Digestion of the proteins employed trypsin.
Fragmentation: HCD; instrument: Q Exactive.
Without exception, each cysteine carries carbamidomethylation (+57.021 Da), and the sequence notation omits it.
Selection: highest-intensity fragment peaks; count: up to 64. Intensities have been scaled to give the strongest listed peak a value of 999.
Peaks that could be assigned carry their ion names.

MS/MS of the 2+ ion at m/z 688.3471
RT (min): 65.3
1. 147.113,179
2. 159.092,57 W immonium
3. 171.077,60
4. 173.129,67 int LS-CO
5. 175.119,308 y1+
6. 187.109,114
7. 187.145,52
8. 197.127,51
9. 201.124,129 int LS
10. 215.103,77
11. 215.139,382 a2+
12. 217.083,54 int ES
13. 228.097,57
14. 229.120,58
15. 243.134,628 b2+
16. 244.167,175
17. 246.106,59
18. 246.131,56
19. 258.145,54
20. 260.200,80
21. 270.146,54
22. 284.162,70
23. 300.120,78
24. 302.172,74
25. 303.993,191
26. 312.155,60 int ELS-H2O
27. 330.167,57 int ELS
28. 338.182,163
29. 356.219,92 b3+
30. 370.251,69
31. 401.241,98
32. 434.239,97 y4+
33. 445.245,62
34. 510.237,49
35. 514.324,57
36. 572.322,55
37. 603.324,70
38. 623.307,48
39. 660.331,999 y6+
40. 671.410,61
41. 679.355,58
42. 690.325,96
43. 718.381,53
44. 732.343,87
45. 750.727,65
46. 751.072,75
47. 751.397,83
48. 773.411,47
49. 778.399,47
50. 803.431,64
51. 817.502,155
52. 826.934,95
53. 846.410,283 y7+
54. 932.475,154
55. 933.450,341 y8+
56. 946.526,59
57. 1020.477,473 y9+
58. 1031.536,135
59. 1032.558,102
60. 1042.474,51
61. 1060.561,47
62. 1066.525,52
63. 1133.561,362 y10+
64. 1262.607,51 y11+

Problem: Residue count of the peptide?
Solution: The peptide has 12 residues.

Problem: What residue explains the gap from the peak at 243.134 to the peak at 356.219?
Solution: Difference 113.085, in line with leucine or isoleucine (L/I) (residue mass 113.084).

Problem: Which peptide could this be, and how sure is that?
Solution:
- LELSSWPESATR (confidence 0.99)

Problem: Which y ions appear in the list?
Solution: y1, y4, y6, y7, y8, y9, y10 and y11.

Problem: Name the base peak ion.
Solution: m/z 660.331 is labelled y6+, which refers to the last 6 residues (PESATR), charge 1+.